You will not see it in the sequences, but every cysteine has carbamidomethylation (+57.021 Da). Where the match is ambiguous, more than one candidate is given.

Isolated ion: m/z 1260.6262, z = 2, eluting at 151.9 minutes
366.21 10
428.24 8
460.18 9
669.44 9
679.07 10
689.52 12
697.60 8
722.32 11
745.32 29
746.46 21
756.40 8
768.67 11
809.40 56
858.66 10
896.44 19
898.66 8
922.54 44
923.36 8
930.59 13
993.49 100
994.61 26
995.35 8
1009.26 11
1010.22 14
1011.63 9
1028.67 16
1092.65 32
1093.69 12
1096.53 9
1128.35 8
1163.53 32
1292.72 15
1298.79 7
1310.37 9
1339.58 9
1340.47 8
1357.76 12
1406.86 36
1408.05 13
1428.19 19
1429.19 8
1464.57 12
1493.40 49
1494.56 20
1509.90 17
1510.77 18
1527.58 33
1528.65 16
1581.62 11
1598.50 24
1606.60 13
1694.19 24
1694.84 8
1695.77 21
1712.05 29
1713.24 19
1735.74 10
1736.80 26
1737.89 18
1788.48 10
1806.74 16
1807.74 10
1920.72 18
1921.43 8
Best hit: ASGANSILAELSNEAVALSM(+15.99)DDAVR
Match probability: 99%
Modifications: oxidation on M20
Chemical formula: C103H174N30O41S
Monoisotopic mass: 2519.2173 Da
Error: +8.1 ppm
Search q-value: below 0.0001
Protein match: 3-hydroxy-5-phosphonooxypentane-2,4-dione thiolase (lsrF, Q8XAZ1)
Protein positions: 108-132
Species: Escherichia coli
Observed mass: 2519.238 Da
Identified fragments: y4 or a6 460.18 | y6 722.32 | y7 809.40 | b10-H2O 896.44 | y8 922.54 | y8 iso1 923.36 | y9 993.49 | y9 iso1 994.61 | y10 1092.65 | y10 iso1 1093.69 | b12-H2O 1096.53 | y11 1163.53 | y12 1292.72 | b14-H2O 1339.58 | b14-H2O iso1 1340.47 | b14 1357.76 | y13 1406.86 | y13 iso1 1408.05 | y14 1493.40 | y14 iso1 1494.56 | b16-H2O 1509.90 | b16-NH3 1510.77 | b16 1527.58 | b16 iso1 1528.65 | y15 1606.60 | b18-NH3 1694.84 | b18 1712.05 | b18 iso1 1713.24 | y16 1735.74 | y17 1806.74 | y17 iso1 1807.74

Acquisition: The sample comes from Escherichia coli. Sample conditions: material: cells. The peptides come from proteins digested with trypsin. The peptide ions were fragmented by CID; the mass spectrometer was LTQ Orbitrap Elite. Low-resolution MS/MS; allow 0.5 m/z on fragment masses.